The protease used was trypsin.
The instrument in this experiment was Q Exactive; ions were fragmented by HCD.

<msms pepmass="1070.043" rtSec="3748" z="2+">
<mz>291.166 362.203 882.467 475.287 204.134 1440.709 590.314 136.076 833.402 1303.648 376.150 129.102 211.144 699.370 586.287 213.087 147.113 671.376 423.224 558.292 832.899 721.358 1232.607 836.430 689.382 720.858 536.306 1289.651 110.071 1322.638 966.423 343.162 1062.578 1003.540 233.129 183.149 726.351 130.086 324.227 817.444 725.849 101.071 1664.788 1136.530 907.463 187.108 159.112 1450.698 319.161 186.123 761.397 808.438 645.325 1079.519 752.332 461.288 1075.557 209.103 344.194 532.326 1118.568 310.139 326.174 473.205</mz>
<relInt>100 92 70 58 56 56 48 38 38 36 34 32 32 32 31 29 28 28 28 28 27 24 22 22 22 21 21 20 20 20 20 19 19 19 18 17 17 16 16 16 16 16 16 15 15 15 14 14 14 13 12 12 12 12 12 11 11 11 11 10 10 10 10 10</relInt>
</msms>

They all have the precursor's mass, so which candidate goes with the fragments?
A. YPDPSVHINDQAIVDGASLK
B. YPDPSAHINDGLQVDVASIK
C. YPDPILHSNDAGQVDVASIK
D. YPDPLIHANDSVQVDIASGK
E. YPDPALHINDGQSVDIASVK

Choose D, YPDPLIHANDSVQVDIASGK. Series b and y, matched ions: 11 for A, 4 for B, 10 for C, 27 for D and 9 for E.

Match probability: 99%
Identified fragments: 147.113 (y(1) +K), 204.134 (y(2) +G), 291.166 (y(3) +S), 362.203 (y(4) +A), 475.287 (y(5) +I), 590.314 (y(6) +D), 689.382 (y(7) +V), 817.444 (y(8) +Q), 1003.540 (y(10) +SV), 1118.568 (y(11) +D), 1232.607 (y(12) +N), 1303.648 (y(13) +A), 1440.709 (y(14) +H), 720.858 (y(14) 2+), 882.467 (y(17) 2+ +PLI), 376.150 (b(3) +YPD), 473.205 (b(4) +P), 586.287 (b(5) +L), 699.370 (b(6) +I), 836.430 (b(7) +H), 907.463 (b(8) +A), 1136.530 (b(10) +ND), 1322.638 (b(12) +SV), 1450.698 (b(13) +Q), 725.849 (b(13) 2+), 1664.788 (b(15) +VD), 832.899 (b(15) 2+), 129.102 (y(1)-H2O), 130.086 (y(1)-NH3), 186.123 (y(2)-H2O), 187.108 (y(2)-NH3), 344.194 (y(4)-H2O), 671.376 (y(7)-H2O), 233.129 (a(2)), 558.292 (a(5)), 808.438 (a(7)), 183.149 (PL-CO internal), 209.103 (HA internal), 211.144 (PL internal), 213.087 (PD internal), 310.139 (PDP internal), 324.227 (PLI internal), 343.162 (QVD internal), 423.224 (PDPL internal), 461.288 (PLIH internal), 532.326 (PLIHA internal), 536.306 (PDPLI internal), 101.071 (imm. Q), 110.071 (imm. H), 136.076 (imm. Y), 721.358 (y(14) 2+ isotope), 726.351 (b(13) 2+ isotope), 833.402 (b(15) 2+ isotope)